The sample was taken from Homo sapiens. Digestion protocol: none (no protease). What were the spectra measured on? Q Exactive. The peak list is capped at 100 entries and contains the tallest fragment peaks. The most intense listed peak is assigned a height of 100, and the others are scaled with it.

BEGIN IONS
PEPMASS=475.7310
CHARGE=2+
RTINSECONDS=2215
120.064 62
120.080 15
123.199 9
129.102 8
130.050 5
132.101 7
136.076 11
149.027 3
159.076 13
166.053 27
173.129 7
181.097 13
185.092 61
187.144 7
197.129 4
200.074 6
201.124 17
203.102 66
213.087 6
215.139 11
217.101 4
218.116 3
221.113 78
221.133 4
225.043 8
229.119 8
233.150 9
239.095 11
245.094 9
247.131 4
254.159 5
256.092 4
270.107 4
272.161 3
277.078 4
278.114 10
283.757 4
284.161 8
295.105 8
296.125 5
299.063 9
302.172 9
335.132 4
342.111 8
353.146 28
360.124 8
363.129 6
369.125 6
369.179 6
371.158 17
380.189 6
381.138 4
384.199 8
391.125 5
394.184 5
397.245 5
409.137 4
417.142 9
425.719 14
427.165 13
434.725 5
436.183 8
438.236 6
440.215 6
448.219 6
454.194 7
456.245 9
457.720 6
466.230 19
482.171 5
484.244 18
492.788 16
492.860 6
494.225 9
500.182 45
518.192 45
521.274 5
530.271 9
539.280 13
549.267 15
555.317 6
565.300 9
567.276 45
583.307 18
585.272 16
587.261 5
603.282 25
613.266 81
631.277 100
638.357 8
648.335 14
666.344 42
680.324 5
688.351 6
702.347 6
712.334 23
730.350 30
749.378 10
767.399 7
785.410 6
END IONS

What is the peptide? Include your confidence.
- M(ox)PDGTIVTT: 99%

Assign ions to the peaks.
120.06 (y1), 159.08 (int(GT)), 173.13 (int(VT-28)), 181.10 (b2-64), 185.09 (int(PD-28)), 187.14 (int(TI-28)), 197.13 (int(TI-18)), 201.12 (int(VT)), 203.10 (y2-18), 213.09 (int(PD)), 215.14 (int(TI)), 217.10 (a2), 221.11 (y2), 245.09 (b2), 270.11 (int(PDG)), 272.16 (int(GTI)), 296.13 (b3-64), 302.17 (y3-18), 342.11 (b3-18), 353.15 (b4-64), 360.12 (b3), 371.16 (int(PDGT)), 417.14 (b4), 454.19 (b5-64), 484.24 (int(PDGTI)), 500.18 (b5-18), 518.19 (b5), 567.28 (b6-64), 583.31 (int(PDGTIV)), 603.28 (a6), 613.27 (b6-18), 631.28 (b6), 666.34 (b7-64), 688.35 (y7-18), 702.35 (a7), 712.33 (b7-18), 730.35 (b7), 767.40 (b8-64), 785.41 (y8-18)

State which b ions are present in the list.
b2, b3, b4, b5, b6 and b7.